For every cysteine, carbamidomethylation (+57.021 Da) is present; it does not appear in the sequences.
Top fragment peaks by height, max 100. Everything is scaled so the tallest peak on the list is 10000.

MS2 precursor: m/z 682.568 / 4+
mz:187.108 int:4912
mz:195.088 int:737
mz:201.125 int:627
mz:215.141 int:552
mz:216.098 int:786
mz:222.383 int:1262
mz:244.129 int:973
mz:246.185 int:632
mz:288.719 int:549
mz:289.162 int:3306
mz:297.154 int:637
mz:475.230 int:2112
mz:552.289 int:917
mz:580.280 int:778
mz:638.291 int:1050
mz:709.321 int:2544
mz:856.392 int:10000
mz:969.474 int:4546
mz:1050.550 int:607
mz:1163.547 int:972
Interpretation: SVGSAGGIHSFSDSQFGHIFAYGENR (confidence 90%)
Mods: none
Theoretical neutral mass: 2726.2473 Da
Intensity explained: 83%
Bond coverage: 9 of 25
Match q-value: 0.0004
Taxon: Sordaria macrospora
Precursor neutral mass: 2726.243 Da
Cleavage: one end was not made by the enzyme
Stretches of unproven order: S1-V2, S4-F16, G17-H18, G23-E24, N25-R26
Assignments:
b(2)+ 187.108
int(GH) 195.088
int(SQ) 216.098
b(3)+ 244.129
y(2)+ 289.162
y(4)+ 475.230
y(5)+ 638.291
y(6)+ 709.321
y(7)+ 856.392
y(8)+ 969.474
y(10)+ 1163.547

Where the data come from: The sample was sourced from Sordaria macrospora. Recorded for this sample: material: mycelium, biotin affinity-enriched proteins; medium: Biomalt maize medium. Digested with trypsin. Instrument of acquisition: Q Exactive HF. Fragment m/z values are singly charged equivalents where a charge could be assigned, and as recorded otherwise.